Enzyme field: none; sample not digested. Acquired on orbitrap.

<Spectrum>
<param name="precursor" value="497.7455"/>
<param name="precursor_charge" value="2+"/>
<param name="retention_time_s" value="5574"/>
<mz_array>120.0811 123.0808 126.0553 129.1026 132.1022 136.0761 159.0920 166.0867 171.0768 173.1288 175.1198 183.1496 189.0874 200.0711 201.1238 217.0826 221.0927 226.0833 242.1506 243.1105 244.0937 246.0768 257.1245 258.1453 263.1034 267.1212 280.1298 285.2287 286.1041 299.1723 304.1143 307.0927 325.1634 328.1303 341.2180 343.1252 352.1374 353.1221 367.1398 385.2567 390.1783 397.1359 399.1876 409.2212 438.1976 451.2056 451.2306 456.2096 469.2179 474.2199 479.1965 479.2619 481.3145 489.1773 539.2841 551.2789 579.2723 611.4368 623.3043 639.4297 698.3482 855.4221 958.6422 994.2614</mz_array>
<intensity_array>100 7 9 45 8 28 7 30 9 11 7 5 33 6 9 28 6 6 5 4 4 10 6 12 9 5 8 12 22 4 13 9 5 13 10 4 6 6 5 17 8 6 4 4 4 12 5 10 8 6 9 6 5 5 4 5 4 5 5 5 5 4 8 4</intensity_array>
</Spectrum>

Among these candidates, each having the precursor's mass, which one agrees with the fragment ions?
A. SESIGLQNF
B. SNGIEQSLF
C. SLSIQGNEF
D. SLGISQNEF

SESIGLQNF, option A.

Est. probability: 99%
What each peak is: 120.0811 [Imm-F], 166.0867 [y1], 189.0874 [a2], 217.0826 [b2], 258.1453 [int(SIG)], 263.1034 [y2-NH3], 280.1298 [y2], 286.1041 [b3-H2O], 299.1723 [int(GLQ)], 304.1143 [b3], 390.1783 [y3-H2O], 399.1876 [b4-H2O], 456.2096 [b5-H2O], 474.2199 [b5]